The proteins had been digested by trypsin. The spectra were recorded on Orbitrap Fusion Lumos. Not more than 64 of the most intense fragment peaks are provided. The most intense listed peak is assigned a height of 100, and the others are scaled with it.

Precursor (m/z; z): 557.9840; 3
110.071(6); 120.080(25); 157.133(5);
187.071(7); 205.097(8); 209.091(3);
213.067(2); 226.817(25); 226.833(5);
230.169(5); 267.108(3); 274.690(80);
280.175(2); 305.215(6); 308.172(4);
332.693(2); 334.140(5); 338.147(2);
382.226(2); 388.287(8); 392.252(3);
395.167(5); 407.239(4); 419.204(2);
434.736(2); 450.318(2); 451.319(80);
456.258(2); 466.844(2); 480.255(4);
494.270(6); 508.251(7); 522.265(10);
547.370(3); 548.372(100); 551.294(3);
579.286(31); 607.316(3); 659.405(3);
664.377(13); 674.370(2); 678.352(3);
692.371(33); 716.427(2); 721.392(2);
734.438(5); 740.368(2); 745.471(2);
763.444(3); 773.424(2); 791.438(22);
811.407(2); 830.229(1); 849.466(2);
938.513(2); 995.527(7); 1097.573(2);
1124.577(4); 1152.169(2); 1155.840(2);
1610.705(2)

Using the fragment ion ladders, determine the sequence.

Since the precursor at m/z 557.9840 has charge 3+, its neutral mass is 1670.930 Da.

y series, C-terminal residue first, counted from water plus a proton (19.018):
y1 451.319: +432.301 = K(+304.21)
y2 548.372: +97.053 = P
y ion 734.438: +186.066 = possibly W, or A + D, or E + G
Last y ion to whole peptide (MH+): 937.50 = an unresolved gap

b-ion ladder, read starting at the N-terminus, from a single proton (1.007):
b ion 522.265: +521.258 = an unresolved gap
b ion 579.286: +57.021 = G
b ion 692.371: +113.085 = L/I
b ion 791.438: +99.067 = V
b ion 938.513: +147.075 = F
b ion 995.527: +57.014 = G
b ion 1124.577: +129.050 = E
Delta mass, final b ion to full peptide (MH+ minus water): 529.35 = possibly K(+304.21) + P

Result: [gap 521.258]GLVFGEPK[+304.2071], incomplete where a mass is shown. Each L may be isoleucine.

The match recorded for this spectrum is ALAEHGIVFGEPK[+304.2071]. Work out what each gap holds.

521.258: ALAEH, 521.260 by calculation
The whole peptide comes to 1670.932 Da, against 1670.930 measured.

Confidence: high, 99%
Fragment annotation:
110.071	immonium H
120.080	immonium F
157.133	a_2+
187.071	internal-GE
205.097	internal-FG
267.108	internal-EH
274.690	y_2++
305.215	tag ion
308.172	internal-HGI
334.140	internal-FGE
338.147	internal-AEH
395.167	internal-AEHG
407.239	internal-HGIV
451.319	y_1+
494.270	a_5+
522.265	b_5+
548.372	y_2+
551.294	a_6+
579.286	b_6+
659.405	y_3-H2O+
664.377	a_7+
692.371	b_7+
716.427	y_4-H2O+
734.438	y_4+
763.444	a_8+
773.424	b_8-H2O+
791.438	b_8+
938.513	b_9+
995.527	b_10+
1124.577	b_11+